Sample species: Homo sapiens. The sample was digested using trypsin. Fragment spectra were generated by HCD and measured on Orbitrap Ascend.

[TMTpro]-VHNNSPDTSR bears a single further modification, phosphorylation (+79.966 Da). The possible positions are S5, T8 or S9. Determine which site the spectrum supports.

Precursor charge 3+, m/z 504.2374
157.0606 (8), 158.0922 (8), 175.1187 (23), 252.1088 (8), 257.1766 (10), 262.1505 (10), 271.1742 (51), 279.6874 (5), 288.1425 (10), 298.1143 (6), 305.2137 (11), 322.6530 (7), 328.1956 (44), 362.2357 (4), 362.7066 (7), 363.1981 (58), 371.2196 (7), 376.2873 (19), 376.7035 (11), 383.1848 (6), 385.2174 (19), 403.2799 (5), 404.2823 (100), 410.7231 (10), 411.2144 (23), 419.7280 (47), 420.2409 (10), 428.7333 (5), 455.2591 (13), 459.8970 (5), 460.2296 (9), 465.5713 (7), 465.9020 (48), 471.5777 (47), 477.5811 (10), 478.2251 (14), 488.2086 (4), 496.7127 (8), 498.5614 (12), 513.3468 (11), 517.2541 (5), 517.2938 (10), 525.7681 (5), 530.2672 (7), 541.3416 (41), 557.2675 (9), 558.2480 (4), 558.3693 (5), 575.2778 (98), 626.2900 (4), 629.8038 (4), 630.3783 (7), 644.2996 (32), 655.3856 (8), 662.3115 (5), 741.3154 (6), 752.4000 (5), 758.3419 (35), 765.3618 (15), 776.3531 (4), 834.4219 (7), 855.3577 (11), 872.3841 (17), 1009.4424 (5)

The ion evidence from y(3) at 363.1981, y(4) at 478.2251 and y(5) at 575.2778 matches a modified S5 and not a modification on T8. The observation of y(3) at 363.1981, y(4) at 478.2251 and y(5) at 575.2778 is consistent with S5 and inconsistent with S9. Modification site S5, peptide [TMTpro]-VHNNS[Phospho]PDTSR.

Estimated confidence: 0.99
Peak identities: y(1)-NH3 = 158.0922, y(1) = 175.1187, internal-HN = 252.1088, y(2) = 262.1505, b(2)++ = 271.1742, y(5)++ = 288.1425, whole tag = 305.2137, y(6)-H3PO4++ = 322.6530, b(3)++ = 328.1956, y(3) = 363.1981, a(1) = 376.2873, b(4)-NH3++ = 376.7035, b(4)++ = 385.2174, b(1) = 404.2823, b(5)-H3PO4++ = 419.7280, precursor-H3PO4+++ = 471.5777, y(4) = 478.2251, precursor-NH3+++ = 498.5614, a(2) = 513.3468, b(7)-H3PO4++ = 525.7681, b(2) = 541.3416, y(5)-H2O = 557.2675, y(5)-NH3 = 558.2480, y(5) = 575.2778, y(6)-H3PO4 = 644.2996, b(3) = 655.3856, b(4)-NH3 = 752.4000, y(7)-H3PO4 = 758.3419, y(8)-H3PO4 = 872.3841, y(9)-H3PO4 = 1009.4424